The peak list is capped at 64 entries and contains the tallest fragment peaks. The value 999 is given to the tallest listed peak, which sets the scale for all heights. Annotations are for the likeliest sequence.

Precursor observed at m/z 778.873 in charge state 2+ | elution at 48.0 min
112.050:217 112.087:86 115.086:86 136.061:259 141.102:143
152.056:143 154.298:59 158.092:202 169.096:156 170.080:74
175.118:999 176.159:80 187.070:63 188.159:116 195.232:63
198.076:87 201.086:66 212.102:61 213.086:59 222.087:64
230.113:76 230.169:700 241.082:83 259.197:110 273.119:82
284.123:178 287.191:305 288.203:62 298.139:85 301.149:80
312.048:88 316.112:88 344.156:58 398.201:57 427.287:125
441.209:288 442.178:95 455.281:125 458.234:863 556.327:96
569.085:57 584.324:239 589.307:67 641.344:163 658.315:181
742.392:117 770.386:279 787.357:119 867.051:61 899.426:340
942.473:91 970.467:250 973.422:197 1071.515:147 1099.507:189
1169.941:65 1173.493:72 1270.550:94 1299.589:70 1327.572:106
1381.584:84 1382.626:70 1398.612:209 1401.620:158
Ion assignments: y1 +R 175.118, y4 +PAD 458.234, y6 +AE 658.315, y7 +E 787.357, y9 +GE 973.422, y11 +AE 1173.493, y12 +P 1270.550, b1 +[+229.1629]-G 287.191, b3 +PA 455.281, b4 +E 584.324, b5 +G 641.344, b6 +E 770.386, b7 +E 899.426, b8 +A 970.467, b9 +E 1099.507, b12 +PAD 1382.626, y1-NH3 158.092, y2-NH3 273.119, y3-NH3 344.156, y4-NH3 441.209, a1 259.197, a3 427.287, a4 556.327, a6 742.392, a8 942.473, a9 1071.515, internal-PA-CO 141.102, internal-PA 169.096, internal-EG 187.070, internal-AE 201.086, internal-PAD 284.123, internal-PAE 298.139, internal-EGE 316.112, immonium R-NH3 112.087, tag ion 230.169
Ranked matches:
  [+229.1629]-GPAEGEEAEPADR (prob. 0.99)
Mods: a TMT 6/10/11-plex tag on the N-terminus
Chemical formula: C61[13C]4H102N17[15N]O26
Monoisotopic mass: 1555.7317 Da
Explained intensity: 73%
Bond coverage: 10 of 12
Source protein: Protein phosphatase 1 regulatory subunit 12C (PPP1R12C, Q9BZL4)
Residues: 634-646
Organism: Homo sapiens
Precursor neutral mass: 1555.731 Da
Order not shown by the fragments: P10-D12

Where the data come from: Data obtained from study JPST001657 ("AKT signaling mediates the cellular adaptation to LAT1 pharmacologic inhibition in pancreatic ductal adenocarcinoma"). The sample originates from Homo sapiens. Enzymatic digestion was performed using trypsin. MS instrument: Q Exactive.